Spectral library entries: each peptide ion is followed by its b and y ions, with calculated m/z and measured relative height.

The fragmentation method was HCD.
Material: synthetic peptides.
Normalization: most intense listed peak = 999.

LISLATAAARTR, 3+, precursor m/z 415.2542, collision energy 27
m_z 175.1190, intensity 20, assignment y1;
m_z 227.1754, intensity 50, assignment b2;
m_z 373.7170, intensity 20, assignment y7++;
m_z 409.2356, intensity 90, assignment y8++;
m_z 465.7776, intensity 60, assignment y9++;
m_z 509.2936, intensity 999, assignment y10++;
m_z 565.8356, intensity 120, assignment y11++

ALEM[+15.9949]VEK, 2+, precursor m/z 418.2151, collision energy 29
m_z 147.1128, intensity 280, assignment y1;
m_z 185.1284, intensity 380, assignment b2;
m_z 276.1554, intensity 210, assignment y2;
m_z 375.2238, intensity 240, assignment y3;
m_z 382.6966, intensity 140, assignment y6++;
m_z 522.2592, intensity 260, assignment y4;
m_z 651.3018, intensity 999, assignment y5;
m_z 764.3859, intensity 110, assignment y6

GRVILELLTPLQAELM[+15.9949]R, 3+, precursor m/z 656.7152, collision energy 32
m_z 175.1190, intensity 70, assignment y1;
m_z 322.1544, intensity 40, assignment y2;
m_z 334.7081, intensity 60, assignment b6++;
m_z 382.1920, intensity 30, assignment y6++;
m_z 391.2502, intensity 180, assignment b7++;
m_z 426.2823, intensity 40, assignment b4;
m_z 435.2384, intensity 100, assignment y3;
m_z 438.7340, intensity 30, assignment y7++;
m_z 447.7922, intensity 50, assignment b8++;
m_z 487.2604, intensity 679, assignment y8++;
m_z 498.3160, intensity 260, assignment b9++;
m_z 537.7842, intensity 140, assignment y9++;
m_z 539.3664, intensity 80, assignment b5;
m_z 564.2810, intensity 150, assignment y4;
m_z 635.3181, intensity 400, assignment y5;
m_z 668.4090, intensity 609, assignment b6;
m_z 763.3767, intensity 490, assignment y6;
m_z 781.4930, intensity 999, assignment b7;
m_z 876.4608, intensity 190, assignment y7;
m_z 894.5771, intensity 579, assignment b8;
m_z 973.5135, intensity 889, assignment y8;
m_z 995.6248, intensity 549, assignment b9;
m_z 1074.5612, intensity 130, assignment y9;
m_z 1205.7616, intensity 30, assignment b11

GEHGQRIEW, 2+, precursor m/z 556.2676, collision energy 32
m_z 187.0713, intensity 20, assignment b2;
m_z 205.0972, intensity 130, assignment y1;
m_z 324.1302, intensity 140, assignment b3;
m_z 333.1593, intensity 60, assignment b6++;
m_z 381.1517, intensity 30, assignment b4;
m_z 389.7014, intensity 30, assignment b7++;
m_z 454.2227, intensity 240, assignment b8++;
m_z 463.2356, intensity 999, assignment y7++;
m_z 509.2103, intensity 10, assignment b5;
m_z 527.7569, intensity 20, assignment y8++;
m_z 603.3250, intensity 50, assignment y4;
m_z 665.3114, intensity 50, assignment b6;
m_z 731.3835, intensity 100, assignment y5;
m_z 778.3954, intensity 50, assignment b7;
m_z 788.4050, intensity 749, assignment y6;
m_z 907.4380, intensity 90, assignment b8;
m_z 925.4639, intensity 140, assignment y7